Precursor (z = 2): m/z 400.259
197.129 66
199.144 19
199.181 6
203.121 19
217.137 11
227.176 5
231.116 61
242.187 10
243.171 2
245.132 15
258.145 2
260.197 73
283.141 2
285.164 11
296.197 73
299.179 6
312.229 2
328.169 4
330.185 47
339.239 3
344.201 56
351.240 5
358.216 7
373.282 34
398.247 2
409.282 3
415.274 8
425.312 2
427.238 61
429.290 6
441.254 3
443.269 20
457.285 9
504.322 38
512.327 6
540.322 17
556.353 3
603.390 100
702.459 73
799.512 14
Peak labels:
260.197 y2
373.282 y3
504.322 y4
603.390 y5
702.459 y6
197.129 b2
296.197 b3
427.238 b4
540.322 b5
242.187 y2-H2O
243.171 y2-NH3
512.327 a5
799.512 precursor
199.144 VV internal
199.181 IL-CO internal
203.121 VM-CO internal
217.137 MI-CO internal
227.176 IL internal
231.116 VM internal
245.132 MI internal
330.185 VVM internal
344.201 VMI internal
358.216 MIL internal
443.269 VVMI internal
457.285 VMIL internal
Candidates:
* PVVMILK (confidence 0.99)
Calculated monoisotopic mass: 798.5037 Da; Intensity explained: 93%; Bond coverage: 5 of 6; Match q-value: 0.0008; From protein: DNA-directed RNA polymerase I subunit RPA135 (RPA135, P22138); Location: 272-278; Taxon: Saccharomyces cerevisiae; Measured neutral mass: 798.503 Da

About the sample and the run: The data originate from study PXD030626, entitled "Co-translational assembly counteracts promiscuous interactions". The sample was obtained from Saccharomyces cerevisiae. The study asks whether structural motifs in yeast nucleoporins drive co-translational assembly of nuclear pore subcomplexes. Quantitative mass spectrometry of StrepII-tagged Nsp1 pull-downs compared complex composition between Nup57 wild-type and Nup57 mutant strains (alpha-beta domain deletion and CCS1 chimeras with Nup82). Sample details: material: affinity pull-down eluate. Enzyme: trypsin. Recorded on Orbitrap Fusion Lumos. Charge deconvolution was applied to those fragments whose charge was readable.